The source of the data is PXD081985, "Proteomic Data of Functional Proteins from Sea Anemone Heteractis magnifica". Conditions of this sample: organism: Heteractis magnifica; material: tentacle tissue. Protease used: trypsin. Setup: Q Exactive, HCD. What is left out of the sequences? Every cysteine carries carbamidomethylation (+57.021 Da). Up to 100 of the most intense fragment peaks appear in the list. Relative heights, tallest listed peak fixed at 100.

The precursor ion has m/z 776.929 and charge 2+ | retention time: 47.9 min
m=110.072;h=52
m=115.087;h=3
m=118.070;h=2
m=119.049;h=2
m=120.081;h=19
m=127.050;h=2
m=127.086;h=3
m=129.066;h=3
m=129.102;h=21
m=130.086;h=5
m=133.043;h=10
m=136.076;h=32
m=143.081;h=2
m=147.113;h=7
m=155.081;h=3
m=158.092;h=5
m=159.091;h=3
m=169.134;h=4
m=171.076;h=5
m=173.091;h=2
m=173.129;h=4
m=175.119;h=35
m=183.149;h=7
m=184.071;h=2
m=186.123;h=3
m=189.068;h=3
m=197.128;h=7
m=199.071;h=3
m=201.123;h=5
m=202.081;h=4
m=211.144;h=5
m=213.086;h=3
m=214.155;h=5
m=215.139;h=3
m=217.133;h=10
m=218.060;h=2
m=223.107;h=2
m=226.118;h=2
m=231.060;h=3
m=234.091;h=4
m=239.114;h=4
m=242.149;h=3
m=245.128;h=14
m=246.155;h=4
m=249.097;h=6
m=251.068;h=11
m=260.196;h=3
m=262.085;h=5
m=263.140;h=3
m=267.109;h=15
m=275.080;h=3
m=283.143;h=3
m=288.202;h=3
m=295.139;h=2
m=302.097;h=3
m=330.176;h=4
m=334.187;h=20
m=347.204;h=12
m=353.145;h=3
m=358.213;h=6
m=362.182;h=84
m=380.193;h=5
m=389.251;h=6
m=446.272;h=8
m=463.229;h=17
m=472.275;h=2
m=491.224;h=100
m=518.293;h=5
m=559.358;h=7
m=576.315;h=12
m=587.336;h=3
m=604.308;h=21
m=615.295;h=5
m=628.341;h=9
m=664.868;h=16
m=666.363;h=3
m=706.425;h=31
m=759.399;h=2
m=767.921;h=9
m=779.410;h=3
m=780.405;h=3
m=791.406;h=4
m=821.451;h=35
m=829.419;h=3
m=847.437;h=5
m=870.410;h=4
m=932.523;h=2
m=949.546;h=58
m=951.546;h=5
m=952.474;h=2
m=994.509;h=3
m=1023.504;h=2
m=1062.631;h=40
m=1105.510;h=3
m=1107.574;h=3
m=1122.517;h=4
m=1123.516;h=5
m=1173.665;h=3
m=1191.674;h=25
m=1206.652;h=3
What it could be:
  [-17.0265]-QIHEIKDFLVTAR	secure
Bond coverage: 11 of 12
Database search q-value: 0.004
Precursor neutral mass: 1551.843 Da
Order taken from the database: Q1-I2
What each peak is: {"b4+": 491.224, "b3+": 362.182, "y8+": 949.546, "imm(H)": 110.072, "y9+": 1062.631, "y7+": 821.451, "y1+": 175.119, "y6+": 706.425, "y10+": 1191.674, "b5+": 604.308, "a3+": 334.187, "imm(F)": 120.081, "a4+": 463.229, "y11++": 664.868, "internal HE": 267.109, "a5+": 576.315, "y3+": 347.204, "prec-H2O++": 767.921, "y4+": 446.272, "a2+": 197.128, "y5+": 559.358, "internal HE-H2O": 249.097, "b7+": 847.437, "internal IHE": 380.193, "internal VT": 201.123, "y1-NH3+": 158.092, "y2+": 246.155, "y3-NH3+": 330.176, "internal VT-CO": 173.129, "internal HE-CO": 239.114, "b7-H2O+": 829.419, "y10-H2O+": 1173.665, "b10+": 1206.652, "y10-H2O++": 587.336, "internal TA-H2O": 155.081, "b9+": 1107.574, "y8-NH3+": 932.523, "internal TA": 173.091}